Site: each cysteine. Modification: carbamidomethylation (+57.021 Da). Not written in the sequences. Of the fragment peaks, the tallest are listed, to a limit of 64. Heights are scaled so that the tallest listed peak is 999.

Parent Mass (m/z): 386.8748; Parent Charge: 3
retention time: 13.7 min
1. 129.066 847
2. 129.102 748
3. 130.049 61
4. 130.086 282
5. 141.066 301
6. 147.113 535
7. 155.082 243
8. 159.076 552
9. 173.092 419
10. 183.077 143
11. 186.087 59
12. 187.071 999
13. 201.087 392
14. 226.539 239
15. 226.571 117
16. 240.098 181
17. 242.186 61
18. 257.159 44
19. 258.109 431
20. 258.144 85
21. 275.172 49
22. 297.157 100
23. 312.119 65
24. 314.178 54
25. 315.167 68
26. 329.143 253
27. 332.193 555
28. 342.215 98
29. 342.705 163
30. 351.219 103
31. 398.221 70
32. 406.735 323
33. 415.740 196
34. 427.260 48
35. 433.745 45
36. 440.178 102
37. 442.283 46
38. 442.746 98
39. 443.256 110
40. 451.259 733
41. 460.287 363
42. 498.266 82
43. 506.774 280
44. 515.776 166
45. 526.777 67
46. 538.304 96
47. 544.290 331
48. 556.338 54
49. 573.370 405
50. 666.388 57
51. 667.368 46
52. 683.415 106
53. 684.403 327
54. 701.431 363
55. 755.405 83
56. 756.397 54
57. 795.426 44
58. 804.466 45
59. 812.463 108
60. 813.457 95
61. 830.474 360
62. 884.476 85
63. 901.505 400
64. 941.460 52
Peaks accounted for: 147.113 is y1, 275.172 is y2, 332.193 is y3, 460.287 is y4, 573.370 is y5, 701.431 is y6, 351.219 is y6^2+, 830.474 is y7, 415.740 is y7^2+, 901.505 is y8, 451.259 is y8^2+, 515.776 is y9^2+, 544.290 is y10^2+, 129.066 is b2, 258.109 is b3, 329.143 is b4, 129.102 is y1-H2O, 130.086 is y1-NH3, 257.159 is y2-H2O, 258.144 is y2-NH3, 315.167 is y3-NH3, 684.403 is y6-NH3, 342.705 is y6-NH3^2+, 812.463 is y7-H2O, 406.735 is y7-H2O^2+, 884.476 is y8-NH3, 442.746 is y8-NH3^2+, 506.774 is y9-H2O^2+, 240.098 is b3-H2O, 440.178 is b5-H2O, 159.076 is internal GE-CO, 173.092 is internal EA-CO, 183.077 is internal EA-H2O, 186.087 is internal GQ, 187.071 is internal GE, 201.087 is internal EA, 242.186 is internal LK
Candidate: AGEAEQLKGQK [almost certain]
Bond coverage: 10 of 10 | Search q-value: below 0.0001 | Protein match: ABC-type dipeptide transport system, periplasmic component (Ferpe_1462, H9UDD8) | Position in protein: 299-309 | Observed mass: 1157.603 Da | Cleavage: one end was not made by the enzyme

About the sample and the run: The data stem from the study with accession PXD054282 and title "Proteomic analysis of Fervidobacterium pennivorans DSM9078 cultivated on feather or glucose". The material is from Fervidobacterium pennivorans DSM 9078. Recorded for this sample: strain: DSM 9078; genome: CP003260. Enzymatic digestion was performed using trypsin. Analysis was carried out on Orbitrap Exploris 480.